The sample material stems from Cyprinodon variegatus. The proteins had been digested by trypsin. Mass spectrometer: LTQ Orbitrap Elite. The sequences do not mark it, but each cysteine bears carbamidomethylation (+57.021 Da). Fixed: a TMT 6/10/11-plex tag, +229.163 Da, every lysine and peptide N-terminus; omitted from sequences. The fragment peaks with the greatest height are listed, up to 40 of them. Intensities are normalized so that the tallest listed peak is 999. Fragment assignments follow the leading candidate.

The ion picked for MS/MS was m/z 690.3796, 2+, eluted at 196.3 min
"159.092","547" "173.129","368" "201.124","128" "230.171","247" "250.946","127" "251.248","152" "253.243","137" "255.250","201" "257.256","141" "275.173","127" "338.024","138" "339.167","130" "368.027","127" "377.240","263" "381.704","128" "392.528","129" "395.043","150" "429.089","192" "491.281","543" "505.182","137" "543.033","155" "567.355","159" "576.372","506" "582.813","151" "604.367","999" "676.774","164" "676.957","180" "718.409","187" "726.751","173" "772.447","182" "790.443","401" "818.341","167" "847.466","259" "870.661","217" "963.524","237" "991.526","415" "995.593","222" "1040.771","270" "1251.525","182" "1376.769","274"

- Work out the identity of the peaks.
  b(1) at 377.240; b(2) at 491.281; b(3) at 604.367; b(4) at 790.443; b(5) at 847.466; b(7) at 991.526; b(4)-18 at 772.447; a(3) at 576.372; a(7) at 963.524; SL-28 internal at 173.129; SL internal at 201.124; imm(W) at 159.092; intact tag at 230.171

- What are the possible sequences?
  FNLWGGSLSLG
Posterior probability: 0.98
Lower-ranked matches: -

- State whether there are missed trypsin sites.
  None.